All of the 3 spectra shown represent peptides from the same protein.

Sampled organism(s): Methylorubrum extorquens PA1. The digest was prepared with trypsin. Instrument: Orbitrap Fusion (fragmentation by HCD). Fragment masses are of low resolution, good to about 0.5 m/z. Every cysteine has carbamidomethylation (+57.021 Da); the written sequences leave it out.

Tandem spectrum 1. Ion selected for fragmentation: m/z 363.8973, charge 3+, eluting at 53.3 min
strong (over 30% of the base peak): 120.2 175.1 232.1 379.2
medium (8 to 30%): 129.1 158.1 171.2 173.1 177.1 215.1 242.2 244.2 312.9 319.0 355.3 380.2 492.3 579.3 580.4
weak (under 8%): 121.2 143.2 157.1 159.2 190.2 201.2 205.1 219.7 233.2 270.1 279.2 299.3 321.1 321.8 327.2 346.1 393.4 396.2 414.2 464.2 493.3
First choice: LKVAVSIFGR, 0.99
Peak annotations: imm(F) = 120.2, y1-H2O = 157.1, y1-NH3 = 158.1, b3^2+ = 171.2, y1 = 175.1, y3^2+ = 190.2, y2-NH3 = 215.1, y2 = 232.1, b2 = 242.2, y3 = 379.2, y3 13C = 380.2, y4 = 492.3, y4 13C = 493.3, y5 = 579.3

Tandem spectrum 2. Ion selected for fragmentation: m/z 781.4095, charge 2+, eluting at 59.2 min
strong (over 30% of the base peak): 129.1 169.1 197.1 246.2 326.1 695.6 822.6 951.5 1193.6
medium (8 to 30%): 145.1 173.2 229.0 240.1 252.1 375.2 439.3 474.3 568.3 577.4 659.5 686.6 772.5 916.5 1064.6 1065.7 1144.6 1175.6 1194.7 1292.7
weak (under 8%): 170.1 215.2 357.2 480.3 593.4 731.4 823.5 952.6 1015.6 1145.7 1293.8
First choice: ATPVELEYGQVEKV, 0.99
Peak annotations: a2 = 145.1, b2 = 173.2, y2 = 246.2, b3-H2O = 252.1, y3-H2O = 357.2, y3 = 375.2, y4 = 474.3, b5-H2O = 480.3, b6-H2O = 593.4, y6 = 659.5, y12-H2O^2+ = 686.6, y12^2+ = 695.6, precursor-H2O^2+ = 772.5, y7 = 822.6, y7 13C = 823.5, y8 = 951.5, y8 13C = 952.6, y9 = 1064.6, y9 13C = 1065.7, y10-H2O = 1175.6, y10 = 1193.6, y10 13C = 1194.7, y11 = 1292.7, y11 13C = 1293.8

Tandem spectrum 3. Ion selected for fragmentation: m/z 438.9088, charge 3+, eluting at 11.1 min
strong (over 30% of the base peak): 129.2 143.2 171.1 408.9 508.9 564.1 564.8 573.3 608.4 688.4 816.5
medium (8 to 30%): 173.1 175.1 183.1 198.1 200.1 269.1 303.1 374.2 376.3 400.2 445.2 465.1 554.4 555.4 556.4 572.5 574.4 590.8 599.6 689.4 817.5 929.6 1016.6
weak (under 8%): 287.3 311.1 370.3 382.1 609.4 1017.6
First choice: VAQSIKDQAAQR, 0.99
Peak annotations: a2 = 143.2, b2 = 171.1, y1 = 175.1, y5^2+ = 287.3, y2 = 303.1, y3 = 374.2, y10^3+ = 382.1, y7^2+ = 408.9, y4 = 445.2, y8^2+ = 465.1, y9^2+ = 508.9, y5-H2O = 555.4, y5 = 573.3, y5 13C = 574.4, y11^2+ = 608.4, y6 = 688.4, y6 13C = 689.4, y7 = 816.5, y7 13C = 817.5, y8 = 929.6, y9 = 1016.6, y9 13C = 1017.6

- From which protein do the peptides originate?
  Transcription termination/antitermination protein NusG (nusG, A0A1S1P0P0).

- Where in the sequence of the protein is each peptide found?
  VAQSIKDQAAQR (18-29), LKVAVSIFGR (154-163), ATPVELEYGQVEKV (164-177).

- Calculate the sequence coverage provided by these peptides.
  36 of 177 amino acid residues (20%).